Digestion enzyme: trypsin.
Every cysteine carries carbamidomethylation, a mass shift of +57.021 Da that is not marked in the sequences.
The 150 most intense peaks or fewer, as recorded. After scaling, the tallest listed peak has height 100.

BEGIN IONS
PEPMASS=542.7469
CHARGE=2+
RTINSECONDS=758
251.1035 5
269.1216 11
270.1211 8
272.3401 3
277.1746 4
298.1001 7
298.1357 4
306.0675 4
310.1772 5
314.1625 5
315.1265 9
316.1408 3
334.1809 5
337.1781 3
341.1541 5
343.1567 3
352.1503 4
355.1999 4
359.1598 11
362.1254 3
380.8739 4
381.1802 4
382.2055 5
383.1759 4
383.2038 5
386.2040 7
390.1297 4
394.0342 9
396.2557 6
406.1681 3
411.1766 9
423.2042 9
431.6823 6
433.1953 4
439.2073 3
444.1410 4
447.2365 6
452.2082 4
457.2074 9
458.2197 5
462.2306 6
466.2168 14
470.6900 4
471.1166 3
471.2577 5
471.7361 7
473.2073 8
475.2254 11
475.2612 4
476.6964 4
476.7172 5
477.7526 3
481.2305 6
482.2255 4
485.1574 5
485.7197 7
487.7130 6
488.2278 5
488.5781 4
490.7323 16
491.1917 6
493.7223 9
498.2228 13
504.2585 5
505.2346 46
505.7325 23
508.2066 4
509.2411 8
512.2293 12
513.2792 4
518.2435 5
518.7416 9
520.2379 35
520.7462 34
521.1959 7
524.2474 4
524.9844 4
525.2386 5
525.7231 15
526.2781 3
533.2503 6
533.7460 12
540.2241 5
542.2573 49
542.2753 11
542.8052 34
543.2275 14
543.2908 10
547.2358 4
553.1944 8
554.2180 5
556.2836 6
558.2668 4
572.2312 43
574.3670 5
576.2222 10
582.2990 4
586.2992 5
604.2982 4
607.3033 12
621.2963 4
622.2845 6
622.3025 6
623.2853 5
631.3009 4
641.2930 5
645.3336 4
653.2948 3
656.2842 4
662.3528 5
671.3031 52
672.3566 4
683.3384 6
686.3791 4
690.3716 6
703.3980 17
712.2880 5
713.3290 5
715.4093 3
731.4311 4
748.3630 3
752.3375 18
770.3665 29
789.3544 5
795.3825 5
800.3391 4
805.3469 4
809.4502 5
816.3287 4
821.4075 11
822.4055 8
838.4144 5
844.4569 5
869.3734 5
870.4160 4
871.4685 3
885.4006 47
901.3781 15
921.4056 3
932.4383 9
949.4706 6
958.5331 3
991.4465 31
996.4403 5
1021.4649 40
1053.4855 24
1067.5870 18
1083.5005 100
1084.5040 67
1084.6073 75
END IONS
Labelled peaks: y5+ = 671.3031; y7+ = 885.4006; y4+ = 572.2312; y6+ = 770.3665; y8-H2O++ = 498.2228; precursor-H2O++ = 533.7460; y5-CH4SO+ = 607.3033; b3+ = 315.1265; y3+ = 457.2074; b3-NH3+ = 298.1001; y8-NH3+ = 996.4403; y2+ = 310.1772; y4-H2O+ = 554.2180; y5-H2O+ = 653.2948
Peptide: AQDVVDM(+15.99)YK
Certainty: 0.99
PTMs: oxidation on M7 | Formula: C46H73N11O17S | Calculated mass: 1083.4907 Da | Mass error: -10.5 ppm | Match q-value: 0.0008 | Order not fixed by the main ion series: A1-Q2, Y8-K9